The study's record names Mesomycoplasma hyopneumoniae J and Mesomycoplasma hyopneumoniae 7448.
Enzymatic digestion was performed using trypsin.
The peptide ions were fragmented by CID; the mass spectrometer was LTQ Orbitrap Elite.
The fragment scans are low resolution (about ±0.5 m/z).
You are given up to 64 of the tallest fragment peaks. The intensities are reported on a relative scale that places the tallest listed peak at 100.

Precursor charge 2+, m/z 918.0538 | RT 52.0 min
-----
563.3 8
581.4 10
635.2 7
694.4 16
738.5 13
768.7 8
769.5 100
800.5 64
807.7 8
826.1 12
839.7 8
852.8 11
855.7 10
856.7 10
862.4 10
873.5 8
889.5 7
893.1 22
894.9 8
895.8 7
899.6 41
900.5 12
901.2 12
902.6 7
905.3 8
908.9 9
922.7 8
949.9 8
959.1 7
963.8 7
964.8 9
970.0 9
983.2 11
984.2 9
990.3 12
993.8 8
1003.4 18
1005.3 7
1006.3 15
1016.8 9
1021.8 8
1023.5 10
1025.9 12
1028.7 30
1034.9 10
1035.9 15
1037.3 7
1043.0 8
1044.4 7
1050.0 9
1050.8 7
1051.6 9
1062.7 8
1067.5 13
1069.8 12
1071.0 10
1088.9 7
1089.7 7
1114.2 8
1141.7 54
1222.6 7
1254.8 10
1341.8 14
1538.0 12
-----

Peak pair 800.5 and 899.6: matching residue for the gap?
Subtraction gives 99.1, which matches the residue mass of valine (V) (99.1).

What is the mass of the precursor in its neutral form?
Taking the proton mass 1.00728 off the m/z and then multiplying by 2 gives 1834.093 Da.

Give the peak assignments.
y7 at 800.5 | y8 at 899.6 | y9 at 1028.7 | y10 at 1141.7 | y11 at 1254.8 | y12 at 1341.8 | y14 at 1538.0 | y14++ at 769.5 | y15++ at 826.1 | b6 at 581.4 | b8 at 807.7 | b6-H2O at 563.3 | p-H2O++ at 908.9 | y8 13C at 900.5

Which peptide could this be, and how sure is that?
IAIPVSIIEVPENIVTK [99%]

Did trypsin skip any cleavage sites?
No site was missed.

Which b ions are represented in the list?
b6 and b8.